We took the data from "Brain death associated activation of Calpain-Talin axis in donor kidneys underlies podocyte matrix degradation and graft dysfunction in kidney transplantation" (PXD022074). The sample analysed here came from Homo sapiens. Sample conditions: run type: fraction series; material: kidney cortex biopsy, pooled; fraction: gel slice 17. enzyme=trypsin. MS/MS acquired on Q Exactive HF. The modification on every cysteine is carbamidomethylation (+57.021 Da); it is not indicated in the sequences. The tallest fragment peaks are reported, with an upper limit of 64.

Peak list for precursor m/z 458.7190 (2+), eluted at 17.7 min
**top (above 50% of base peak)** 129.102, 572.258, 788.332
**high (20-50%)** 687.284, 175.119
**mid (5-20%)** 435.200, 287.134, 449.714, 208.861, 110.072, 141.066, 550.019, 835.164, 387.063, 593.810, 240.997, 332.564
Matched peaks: y1 (175.119), y3 (435.200), y4 (572.258), y5 (687.284), y6 (788.332), y2-NH3 (287.134), p-H2O++ (449.714), immonium H (110.072)
First choice: KTDHMER
Reliability: firm
Chemical formula: C36H61N13O13S
Cleavages seen: 5 of 6
From protein: Oxidoreductase NAD-binding domain-containing protein 1 (OXNAD1, Q96HP4)
Species: Homo sapiens
Measured neutral mass: 915.423 Da
Residues whose order the peaks leave open: M5-E6